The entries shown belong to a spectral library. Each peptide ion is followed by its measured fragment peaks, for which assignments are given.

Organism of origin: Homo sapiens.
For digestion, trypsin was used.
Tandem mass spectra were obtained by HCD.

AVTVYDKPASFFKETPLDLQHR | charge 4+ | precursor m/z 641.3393
101.07: 0.116 (imm Q);
102.06: 0.078 (imm E);
110.07: 0.297 (imm H);
115.09: 0.067;
120.08: 0.486 (imm F);
129.10: 1.000;
130.09: 0.083;
136.08: 0.377 (imm Y);
141.10: 0.096;
143.12: 0.658 (a2);
147.11: 0.126;
155.12: 0.111;
169.10: 0.102;
171.11: 0.239 (b2);
173.13: 0.664;
175.12: 0.287 (y1);
183.11: 0.187;
183.15: 0.062;
187.11: 0.067;
187.14: 0.321;
199.18: 0.101;
200.14: 0.450;
201.12: 0.339;
211.11: 0.101;
215.14: 0.323;
226.12: 0.112;
228.13: 0.244;
229.12: 0.083;
235.11: 0.071;
240.13: 0.077;
244.13: 0.071;
254.15: 0.127 (b3-H2O);
256.13: 0.061 (internal PAS);
258.14: 0.060;
262.15: 0.206;
272.16: 0.071 (b3);
312.18: 0.068 (y2);
342.20: 0.057 (internal LDL);
343.16: 0.061;
439.74: 0.064 (y7 2+);
440.24: 0.096 (y3);
508.22: 0.082;
553.32: 0.231 (y4);
623.25: 0.086;
626.35: 0.384;
667.39: 0.095;
668.35: 0.163 (y5);
725.42: 0.068;
731.42: 0.082;
781.43: 0.076 (y6);
790.39: 0.056;
793.35: 0.154;
799.40: 0.057;
840.45: 0.090;
878.48: 0.346 (y7);
893.47: 0.085 (y15 2+);
938.56: 0.065;
940.41: 0.187;
953.53: 0.101;
979.53: 0.134 (y8);
1053.57: 0.134;
1055.44: 0.165;
1108.57: 0.150 (y9);
1236.67: 0.070 (y10)
Confidence: almost certain